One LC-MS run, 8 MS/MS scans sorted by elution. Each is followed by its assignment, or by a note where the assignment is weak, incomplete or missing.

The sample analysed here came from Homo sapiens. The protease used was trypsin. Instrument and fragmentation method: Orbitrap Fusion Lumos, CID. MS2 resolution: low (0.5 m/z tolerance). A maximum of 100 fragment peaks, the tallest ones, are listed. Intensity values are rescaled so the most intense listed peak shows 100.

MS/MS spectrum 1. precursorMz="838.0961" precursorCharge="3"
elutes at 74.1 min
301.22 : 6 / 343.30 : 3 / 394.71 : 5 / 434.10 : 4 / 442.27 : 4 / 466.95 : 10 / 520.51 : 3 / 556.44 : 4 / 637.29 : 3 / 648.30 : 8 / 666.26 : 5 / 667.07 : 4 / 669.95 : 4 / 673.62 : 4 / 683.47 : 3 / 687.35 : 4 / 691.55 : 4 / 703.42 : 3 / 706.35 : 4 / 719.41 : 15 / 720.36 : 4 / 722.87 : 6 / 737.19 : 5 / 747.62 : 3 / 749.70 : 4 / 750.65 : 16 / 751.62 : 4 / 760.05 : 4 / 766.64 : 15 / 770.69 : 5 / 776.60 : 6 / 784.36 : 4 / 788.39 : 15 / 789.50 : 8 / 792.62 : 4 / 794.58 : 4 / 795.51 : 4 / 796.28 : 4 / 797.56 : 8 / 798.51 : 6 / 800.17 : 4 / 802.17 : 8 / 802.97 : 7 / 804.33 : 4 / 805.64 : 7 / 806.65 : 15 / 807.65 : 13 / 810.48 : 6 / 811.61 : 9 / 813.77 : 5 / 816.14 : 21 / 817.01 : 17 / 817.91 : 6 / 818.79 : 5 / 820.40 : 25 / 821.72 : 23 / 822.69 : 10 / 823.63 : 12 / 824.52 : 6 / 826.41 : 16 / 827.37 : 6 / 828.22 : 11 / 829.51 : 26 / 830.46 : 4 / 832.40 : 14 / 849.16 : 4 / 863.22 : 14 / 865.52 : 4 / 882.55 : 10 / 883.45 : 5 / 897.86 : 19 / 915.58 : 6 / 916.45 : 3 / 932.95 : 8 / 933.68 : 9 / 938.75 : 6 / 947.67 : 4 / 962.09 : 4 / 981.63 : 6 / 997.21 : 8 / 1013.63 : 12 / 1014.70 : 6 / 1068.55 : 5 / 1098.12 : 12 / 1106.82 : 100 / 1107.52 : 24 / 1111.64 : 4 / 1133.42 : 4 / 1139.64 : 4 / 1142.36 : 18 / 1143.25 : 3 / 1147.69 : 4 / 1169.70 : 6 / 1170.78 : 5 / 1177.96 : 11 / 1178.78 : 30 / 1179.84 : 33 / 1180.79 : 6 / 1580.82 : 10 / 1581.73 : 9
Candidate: (tmt)-APSYGARPVSSAASVYAGAGGSGSR
Confidence: 99%
Monoisotopic mass: 2511.2669 Da
Error: -0.2 ppm
Precursor neutral mass: 2511.266 Da
Peak annotations:
719.41 y9
882.55 y10
981.63 y11
1068.55 y12
1139.64 y13
1580.82 y18
1106.82 y24²⁺
776.60 b6
466.95 b7²⁺
722.87 b13²⁺
766.64 b14²⁺
816.14 b15²⁺
897.86 b16²⁺
997.21 b19²⁺
1169.70 b24²⁺
915.58 b7-NH3
1111.64 b9-NH3
648.30 y8 or b4
832.40 p-H2O³⁺
720.36 y9 isotope
883.45 y10 isotope
916.45 b7-NH3 isotope
1581.73 y18 isotope

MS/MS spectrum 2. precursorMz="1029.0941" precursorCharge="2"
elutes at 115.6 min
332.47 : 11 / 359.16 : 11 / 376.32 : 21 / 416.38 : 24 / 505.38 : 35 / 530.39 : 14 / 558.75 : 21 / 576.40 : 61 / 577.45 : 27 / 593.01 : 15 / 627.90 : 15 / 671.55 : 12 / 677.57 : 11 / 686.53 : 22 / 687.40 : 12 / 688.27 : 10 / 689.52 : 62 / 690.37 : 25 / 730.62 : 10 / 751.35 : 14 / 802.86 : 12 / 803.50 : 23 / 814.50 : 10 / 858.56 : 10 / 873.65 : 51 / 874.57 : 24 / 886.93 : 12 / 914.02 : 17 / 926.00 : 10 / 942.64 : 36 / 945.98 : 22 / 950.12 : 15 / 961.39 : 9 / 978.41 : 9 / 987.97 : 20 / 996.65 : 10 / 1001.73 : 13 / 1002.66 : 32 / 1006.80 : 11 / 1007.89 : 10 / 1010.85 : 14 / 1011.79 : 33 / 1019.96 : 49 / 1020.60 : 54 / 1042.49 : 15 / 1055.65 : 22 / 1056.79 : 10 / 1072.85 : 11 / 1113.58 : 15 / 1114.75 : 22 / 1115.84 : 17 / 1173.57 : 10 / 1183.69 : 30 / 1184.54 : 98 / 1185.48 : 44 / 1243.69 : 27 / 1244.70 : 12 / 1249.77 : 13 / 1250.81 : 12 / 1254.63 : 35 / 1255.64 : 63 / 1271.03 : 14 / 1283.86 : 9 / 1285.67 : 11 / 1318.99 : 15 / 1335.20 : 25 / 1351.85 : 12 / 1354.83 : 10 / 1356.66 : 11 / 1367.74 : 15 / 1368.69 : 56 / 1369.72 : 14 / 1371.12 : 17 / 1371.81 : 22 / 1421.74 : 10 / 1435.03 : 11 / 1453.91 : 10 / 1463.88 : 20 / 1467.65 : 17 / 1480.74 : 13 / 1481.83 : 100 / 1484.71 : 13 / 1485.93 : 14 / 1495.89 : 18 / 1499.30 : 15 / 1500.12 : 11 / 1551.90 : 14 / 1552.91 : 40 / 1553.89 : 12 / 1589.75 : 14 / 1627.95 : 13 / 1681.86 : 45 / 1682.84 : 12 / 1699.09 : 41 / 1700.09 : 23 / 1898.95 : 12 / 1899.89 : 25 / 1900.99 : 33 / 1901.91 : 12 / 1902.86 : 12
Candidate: (tmt)-EAQQQQLQ(deam)ALIAEK(tmt)
Confidence: 65%
Alternative assignments: (tmt)-EAQQQQLQALIAEK(tmt) at M+1, 20%
Precursor neutral mass: 2056.174 Da
Peak annotations (top candidate):
376.32 y1
505.38 y2
576.40 y3
689.52 y4
873.65 y6
1002.66 y7
1243.69 y9
1371.81 y10
1627.95 y12
1699.09 y13
359.16 b1
814.50 b5
942.64 b6
1055.65 b7
1184.54 b8
1255.64 b9
1368.69 b10
1481.83 b11
1552.91 b12
1681.86 b13
1354.83 y10-NH3
1351.85 b10-NH3
1463.88 b11-H2O
530.39 a3
1453.91 a11
686.53 b4 or y10²⁺
1019.96 p-H2O²⁺
577.45 y3 isotope
690.37 y4 isotope
874.57 y6 isotope
1056.79 b7 isotope
1185.48 b8 isotope
1244.70 y9 isotope
1369.72 b10 isotope
1553.89 b12 isotope
1682.84 b13 isotope
1700.09 y13 isotope

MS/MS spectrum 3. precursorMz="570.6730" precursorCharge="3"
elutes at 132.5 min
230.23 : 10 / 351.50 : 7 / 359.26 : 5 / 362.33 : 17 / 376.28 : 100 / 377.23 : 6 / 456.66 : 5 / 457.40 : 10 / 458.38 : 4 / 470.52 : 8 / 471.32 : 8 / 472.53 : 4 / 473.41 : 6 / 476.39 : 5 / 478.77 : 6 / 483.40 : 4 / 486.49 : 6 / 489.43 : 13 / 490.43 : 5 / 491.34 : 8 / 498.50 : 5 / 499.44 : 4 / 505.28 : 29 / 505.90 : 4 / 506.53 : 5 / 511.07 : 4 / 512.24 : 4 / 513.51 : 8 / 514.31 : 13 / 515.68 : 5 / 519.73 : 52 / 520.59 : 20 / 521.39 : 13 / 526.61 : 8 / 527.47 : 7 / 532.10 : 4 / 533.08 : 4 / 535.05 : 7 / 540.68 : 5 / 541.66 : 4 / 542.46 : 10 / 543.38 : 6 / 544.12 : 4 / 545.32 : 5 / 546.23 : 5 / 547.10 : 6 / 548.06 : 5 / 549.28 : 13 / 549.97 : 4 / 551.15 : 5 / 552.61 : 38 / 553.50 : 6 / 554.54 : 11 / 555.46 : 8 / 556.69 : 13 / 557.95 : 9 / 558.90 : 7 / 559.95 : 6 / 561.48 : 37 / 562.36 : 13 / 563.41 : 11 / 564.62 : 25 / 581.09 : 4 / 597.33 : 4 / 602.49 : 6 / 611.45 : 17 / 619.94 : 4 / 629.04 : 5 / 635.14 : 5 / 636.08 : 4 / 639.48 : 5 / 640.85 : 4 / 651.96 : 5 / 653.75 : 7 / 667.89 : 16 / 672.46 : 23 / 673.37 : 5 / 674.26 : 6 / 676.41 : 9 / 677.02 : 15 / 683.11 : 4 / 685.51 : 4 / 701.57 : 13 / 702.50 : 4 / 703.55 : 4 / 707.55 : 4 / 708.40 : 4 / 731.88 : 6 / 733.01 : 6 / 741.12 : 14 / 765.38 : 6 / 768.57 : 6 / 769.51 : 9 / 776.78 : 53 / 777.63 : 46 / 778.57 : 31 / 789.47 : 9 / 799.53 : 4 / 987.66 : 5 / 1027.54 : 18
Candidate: (tmt)-EALESVEVLIK(tmt) plus a sodium ion in place of a proton (+21.982 Da), site not determined
Confidence: 90%
Precursor neutral mass: 1708.997 Da
Peak annotations:
376.28 y1
489.43 y2
701.57 y4
519.73 y7²⁺
676.41 y10²⁺
672.46 b4
505.28 b7²⁺
611.45 b9²⁺
377.23 y1 isotope
490.43 y2 isotope
673.37 b4 isotope
702.50 y4 isotope

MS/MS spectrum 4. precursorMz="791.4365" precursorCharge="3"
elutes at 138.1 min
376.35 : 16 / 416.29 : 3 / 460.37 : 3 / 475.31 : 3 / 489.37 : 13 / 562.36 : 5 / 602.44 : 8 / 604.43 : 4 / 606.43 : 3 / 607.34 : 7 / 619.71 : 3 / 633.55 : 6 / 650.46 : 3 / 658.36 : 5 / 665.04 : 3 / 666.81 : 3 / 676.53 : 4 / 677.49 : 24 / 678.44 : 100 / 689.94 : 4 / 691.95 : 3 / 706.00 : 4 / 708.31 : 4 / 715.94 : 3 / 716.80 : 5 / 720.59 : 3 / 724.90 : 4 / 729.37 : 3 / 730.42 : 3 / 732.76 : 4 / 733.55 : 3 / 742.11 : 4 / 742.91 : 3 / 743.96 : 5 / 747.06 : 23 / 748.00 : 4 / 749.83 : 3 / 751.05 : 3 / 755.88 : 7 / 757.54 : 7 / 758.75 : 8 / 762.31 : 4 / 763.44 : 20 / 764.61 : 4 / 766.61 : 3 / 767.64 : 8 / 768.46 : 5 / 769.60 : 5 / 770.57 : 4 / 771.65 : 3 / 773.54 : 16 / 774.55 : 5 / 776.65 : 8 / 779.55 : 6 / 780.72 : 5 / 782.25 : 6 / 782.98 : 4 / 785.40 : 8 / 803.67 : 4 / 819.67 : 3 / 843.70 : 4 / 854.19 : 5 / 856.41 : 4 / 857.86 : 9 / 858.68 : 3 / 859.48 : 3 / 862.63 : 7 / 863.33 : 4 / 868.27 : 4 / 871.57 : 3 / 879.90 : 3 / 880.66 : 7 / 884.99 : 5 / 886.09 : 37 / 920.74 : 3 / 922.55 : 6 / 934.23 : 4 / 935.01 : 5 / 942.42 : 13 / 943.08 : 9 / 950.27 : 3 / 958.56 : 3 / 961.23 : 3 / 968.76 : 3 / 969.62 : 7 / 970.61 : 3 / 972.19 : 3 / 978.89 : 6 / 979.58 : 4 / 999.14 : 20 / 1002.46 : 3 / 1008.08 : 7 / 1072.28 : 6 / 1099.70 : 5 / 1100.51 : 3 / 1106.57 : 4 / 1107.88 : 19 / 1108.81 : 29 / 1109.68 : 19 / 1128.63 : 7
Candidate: (tmt)-GEIEVVTSSLPELYVEK(tmt), carrying a sodium ion in place of a proton (+21.982 Da) at an undetermined site
Confidence: 40%
Precursor neutral mass: 2371.288 Da
Peak annotations:
376.35 y1
604.43 y3
880.66 y5
1128.63 y7
857.86 y13²⁺
416.29 b2
658.36 b4
757.54 b5
747.06 b12²⁺
999.14 b16²⁺

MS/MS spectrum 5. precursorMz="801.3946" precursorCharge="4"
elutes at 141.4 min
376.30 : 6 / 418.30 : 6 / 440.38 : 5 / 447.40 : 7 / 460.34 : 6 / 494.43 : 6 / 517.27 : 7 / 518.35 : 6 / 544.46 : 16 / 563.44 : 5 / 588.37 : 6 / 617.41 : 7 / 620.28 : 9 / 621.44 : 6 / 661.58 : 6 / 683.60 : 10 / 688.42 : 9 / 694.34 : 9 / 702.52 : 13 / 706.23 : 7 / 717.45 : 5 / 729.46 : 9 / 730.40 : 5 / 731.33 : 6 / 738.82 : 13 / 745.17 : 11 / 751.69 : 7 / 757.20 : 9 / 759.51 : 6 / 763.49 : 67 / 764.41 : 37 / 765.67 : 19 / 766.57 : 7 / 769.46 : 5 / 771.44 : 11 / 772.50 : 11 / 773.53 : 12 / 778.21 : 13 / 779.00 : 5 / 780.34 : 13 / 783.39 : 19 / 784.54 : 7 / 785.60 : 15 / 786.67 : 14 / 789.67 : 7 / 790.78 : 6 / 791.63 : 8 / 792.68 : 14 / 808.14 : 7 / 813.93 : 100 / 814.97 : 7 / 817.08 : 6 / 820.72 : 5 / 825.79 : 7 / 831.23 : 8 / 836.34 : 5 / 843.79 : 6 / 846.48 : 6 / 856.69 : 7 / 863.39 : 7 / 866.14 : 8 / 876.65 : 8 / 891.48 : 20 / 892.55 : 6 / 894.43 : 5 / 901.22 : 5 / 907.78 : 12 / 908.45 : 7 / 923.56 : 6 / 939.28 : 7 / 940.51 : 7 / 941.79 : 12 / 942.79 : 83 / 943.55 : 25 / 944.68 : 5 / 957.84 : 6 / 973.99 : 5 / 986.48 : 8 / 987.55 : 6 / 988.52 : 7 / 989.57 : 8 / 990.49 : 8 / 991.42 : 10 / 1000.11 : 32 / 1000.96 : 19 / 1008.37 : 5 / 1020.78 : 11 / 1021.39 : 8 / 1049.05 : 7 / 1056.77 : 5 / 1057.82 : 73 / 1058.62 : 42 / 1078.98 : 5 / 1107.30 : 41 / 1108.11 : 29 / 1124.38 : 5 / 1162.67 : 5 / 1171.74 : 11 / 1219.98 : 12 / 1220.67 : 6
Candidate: none found
Precursor neutral mass: 3201.549 Da

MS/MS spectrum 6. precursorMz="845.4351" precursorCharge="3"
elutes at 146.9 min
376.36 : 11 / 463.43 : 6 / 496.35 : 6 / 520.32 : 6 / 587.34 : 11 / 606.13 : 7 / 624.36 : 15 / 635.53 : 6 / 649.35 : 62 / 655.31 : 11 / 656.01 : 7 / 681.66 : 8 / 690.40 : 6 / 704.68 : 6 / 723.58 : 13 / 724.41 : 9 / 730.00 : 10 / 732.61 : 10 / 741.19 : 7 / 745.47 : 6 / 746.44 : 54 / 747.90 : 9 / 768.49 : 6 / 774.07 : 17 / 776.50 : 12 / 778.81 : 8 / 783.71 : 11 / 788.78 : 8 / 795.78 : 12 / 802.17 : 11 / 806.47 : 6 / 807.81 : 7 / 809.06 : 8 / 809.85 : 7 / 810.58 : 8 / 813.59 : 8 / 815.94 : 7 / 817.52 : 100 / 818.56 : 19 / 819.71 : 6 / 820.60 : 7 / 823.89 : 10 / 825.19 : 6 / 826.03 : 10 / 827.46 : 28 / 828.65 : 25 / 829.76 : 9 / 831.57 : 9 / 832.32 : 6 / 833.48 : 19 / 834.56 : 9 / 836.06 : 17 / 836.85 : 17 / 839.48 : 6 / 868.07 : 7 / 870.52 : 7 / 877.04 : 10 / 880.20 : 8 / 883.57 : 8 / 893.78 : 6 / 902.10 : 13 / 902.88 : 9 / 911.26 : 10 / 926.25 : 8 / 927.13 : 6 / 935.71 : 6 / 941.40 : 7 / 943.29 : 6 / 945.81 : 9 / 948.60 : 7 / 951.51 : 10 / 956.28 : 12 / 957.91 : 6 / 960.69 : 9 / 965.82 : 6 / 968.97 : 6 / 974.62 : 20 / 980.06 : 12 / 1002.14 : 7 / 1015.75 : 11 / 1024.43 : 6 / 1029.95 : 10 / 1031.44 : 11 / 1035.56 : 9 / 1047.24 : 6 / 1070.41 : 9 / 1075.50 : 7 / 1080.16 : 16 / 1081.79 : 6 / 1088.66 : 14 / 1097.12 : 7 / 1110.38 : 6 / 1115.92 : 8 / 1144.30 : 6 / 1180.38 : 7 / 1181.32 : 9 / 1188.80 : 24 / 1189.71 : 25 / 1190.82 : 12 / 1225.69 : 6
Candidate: (tmt)-EVEPFNNIDIEISMFEK(tmt) with a sodium ion in place of a proton (+21.982 Da); the site is not settled
Confidence: 40%
Precursor neutral mass: 2533.283 Da
Peak annotations:
376.36 y1
870.52 y5
1225.69 y8
795.78 y11²⁺
974.62 y14²⁺
1088.66 y16²⁺
587.34 b3
831.57 b5
655.31 b9²⁺
776.50 b11²⁺
1015.75 b15²⁺

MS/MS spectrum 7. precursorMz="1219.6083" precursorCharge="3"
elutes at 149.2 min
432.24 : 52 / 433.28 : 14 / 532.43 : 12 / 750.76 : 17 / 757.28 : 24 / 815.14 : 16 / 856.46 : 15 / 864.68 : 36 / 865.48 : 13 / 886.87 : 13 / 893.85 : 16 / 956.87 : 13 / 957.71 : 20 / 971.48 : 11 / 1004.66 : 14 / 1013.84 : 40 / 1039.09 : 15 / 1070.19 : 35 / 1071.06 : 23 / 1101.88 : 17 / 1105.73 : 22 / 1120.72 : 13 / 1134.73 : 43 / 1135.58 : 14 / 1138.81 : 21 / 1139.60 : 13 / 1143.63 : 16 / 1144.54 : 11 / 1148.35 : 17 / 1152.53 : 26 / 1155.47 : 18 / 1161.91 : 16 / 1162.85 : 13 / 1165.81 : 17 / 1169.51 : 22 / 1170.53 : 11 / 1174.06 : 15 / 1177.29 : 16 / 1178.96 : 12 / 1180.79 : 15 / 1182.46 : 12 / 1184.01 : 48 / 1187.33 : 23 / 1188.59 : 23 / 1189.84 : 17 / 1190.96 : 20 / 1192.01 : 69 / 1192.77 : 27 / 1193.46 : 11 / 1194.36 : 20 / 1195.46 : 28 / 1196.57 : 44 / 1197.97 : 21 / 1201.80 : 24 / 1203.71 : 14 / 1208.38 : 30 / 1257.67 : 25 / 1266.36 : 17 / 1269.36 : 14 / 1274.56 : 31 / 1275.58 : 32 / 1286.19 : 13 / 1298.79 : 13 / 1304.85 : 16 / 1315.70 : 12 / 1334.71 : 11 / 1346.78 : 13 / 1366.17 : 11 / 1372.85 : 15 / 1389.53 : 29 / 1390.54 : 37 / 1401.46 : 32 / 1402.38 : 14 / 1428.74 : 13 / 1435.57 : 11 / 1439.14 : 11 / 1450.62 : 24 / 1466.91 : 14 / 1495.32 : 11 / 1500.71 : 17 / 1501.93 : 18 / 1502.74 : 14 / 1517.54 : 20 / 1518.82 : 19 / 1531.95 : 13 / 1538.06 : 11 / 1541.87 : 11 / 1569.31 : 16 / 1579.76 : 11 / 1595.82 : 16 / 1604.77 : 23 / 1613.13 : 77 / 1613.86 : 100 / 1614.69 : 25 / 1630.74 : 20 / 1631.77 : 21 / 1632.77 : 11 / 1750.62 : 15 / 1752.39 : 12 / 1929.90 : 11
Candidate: (tmt)-SDPK(tmt)PGVMTQEVGQLLQDMGDDVYQQYR at M+1
Confidence: 35%
Alternative assignments: (tmt)-SDPK(tmt)PGVMTQEVGQLLQ(deam)DMGDDVYQQYR, 30%; (tmt)-SDPK(tmt)PGVMTQEVGQ(deam)LLQDMGDDVYQQYR, 10%
Precursor neutral mass: 3655.803 Da (M+1 peak)
Peak annotations (top candidate):
757.28 y5
856.46 y6
971.48 y7
1143.63 y9
1274.56 y10
1389.53 y11
1517.54 y12
1630.74 y13
1193.46 y20²⁺
1613.13 y26²⁺
432.24 b2
815.14 b11²⁺
864.68 b12²⁺
1013.84 b15²⁺
1070.19 b16²⁺
1192.01 b18²⁺
1531.95 b24²⁺
1595.82 b25²⁺
1004.66 b15-H2O²⁺
433.28 b2 isotope
1144.54 y9 isotope
1631.77 y13 isotope

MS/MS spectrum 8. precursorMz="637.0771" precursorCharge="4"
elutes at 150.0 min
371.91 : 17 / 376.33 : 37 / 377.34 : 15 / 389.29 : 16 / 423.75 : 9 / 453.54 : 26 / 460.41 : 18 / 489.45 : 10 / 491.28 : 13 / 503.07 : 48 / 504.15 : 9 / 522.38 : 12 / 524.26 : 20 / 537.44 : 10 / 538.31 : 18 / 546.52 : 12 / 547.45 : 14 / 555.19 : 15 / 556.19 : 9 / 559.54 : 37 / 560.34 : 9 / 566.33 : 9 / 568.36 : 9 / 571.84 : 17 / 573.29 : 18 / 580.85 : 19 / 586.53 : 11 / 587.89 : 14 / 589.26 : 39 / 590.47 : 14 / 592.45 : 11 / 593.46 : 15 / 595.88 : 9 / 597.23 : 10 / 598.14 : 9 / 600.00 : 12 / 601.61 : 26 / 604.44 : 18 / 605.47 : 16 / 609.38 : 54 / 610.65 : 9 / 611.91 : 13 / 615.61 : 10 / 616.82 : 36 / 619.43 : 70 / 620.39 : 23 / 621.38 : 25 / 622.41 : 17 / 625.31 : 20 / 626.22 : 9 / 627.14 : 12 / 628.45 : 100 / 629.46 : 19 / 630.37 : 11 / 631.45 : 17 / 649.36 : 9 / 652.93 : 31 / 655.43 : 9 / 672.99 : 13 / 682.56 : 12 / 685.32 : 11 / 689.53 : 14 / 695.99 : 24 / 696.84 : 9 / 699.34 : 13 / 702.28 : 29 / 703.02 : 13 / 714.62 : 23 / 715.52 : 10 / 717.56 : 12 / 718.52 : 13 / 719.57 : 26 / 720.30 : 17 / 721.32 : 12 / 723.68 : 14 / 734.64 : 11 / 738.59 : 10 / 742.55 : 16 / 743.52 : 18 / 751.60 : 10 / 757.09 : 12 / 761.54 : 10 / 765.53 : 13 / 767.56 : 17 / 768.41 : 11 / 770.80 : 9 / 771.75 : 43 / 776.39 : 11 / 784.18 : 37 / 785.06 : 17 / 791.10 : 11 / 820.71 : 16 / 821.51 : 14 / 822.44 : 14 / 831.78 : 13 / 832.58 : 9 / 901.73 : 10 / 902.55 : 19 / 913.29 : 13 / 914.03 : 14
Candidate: (tmt)-GTGALIYVIDAQDDYMEALTR at M+1
Confidence: 90%
Monoisotopic mass: 2543.2780 Da
Precursor neutral mass: 2544.279 Da (M+1 peak)
Peak annotations:
389.29 y3
460.41 y4
589.26 y5
720.30 y6
621.38 y10²⁺
742.55 b6
616.82 b10²⁺